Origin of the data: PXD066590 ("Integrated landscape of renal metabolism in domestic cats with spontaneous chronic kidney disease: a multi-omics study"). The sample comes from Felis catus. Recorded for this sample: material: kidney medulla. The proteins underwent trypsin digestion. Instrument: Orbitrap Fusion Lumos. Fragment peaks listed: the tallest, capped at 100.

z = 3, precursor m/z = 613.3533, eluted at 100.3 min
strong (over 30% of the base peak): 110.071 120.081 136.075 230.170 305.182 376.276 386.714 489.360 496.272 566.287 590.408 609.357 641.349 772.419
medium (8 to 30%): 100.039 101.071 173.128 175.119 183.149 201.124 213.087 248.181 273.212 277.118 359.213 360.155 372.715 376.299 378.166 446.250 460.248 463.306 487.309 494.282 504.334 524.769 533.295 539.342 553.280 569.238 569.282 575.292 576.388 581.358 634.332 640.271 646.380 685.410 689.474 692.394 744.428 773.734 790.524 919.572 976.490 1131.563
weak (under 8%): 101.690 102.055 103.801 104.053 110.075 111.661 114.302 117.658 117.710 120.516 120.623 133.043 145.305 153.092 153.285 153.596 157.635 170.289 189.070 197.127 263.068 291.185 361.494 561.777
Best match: [TMT6plex]-EHLYFETVTIK[TMT6plex]
ID confidence: 99%
Chemical formula: C81[13C]8H138N16[15N]2O23 | Monoisotopic mass: 1837.0391 Da | Mass error: -0.6 ppm | Explained intensity: 64% | Cleavages seen: 10 of 10 | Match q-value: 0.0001 | Precursor neutral mass: 1837.038 Da | Stretches of unproven order: none
What each peak is:
  376.276 y1
  489.360 y2
  590.408 y3
  689.474 y4
  790.524 y5
  919.572 y6
  359.213 b1
  496.272 b2
  609.357 b3
  305.182 b3 2+
  772.419 b4
  386.714 b4 2+
  460.248 b5 2+
  524.769 b6 2+
  575.292 b7 2+
  1131.563 b7-H2O
  566.287 b7-H2O 2+
  581.358 a3
  744.428 a4
  173.128 internal TV-CO
  201.124 internal TV
  277.118 internal FE
  360.155 internal FET-H2O
  378.166 internal FET
  102.055 E immonium
  110.071 H immonium
  120.081 F immonium
  136.075 Y immonium
  230.170 cleaved tag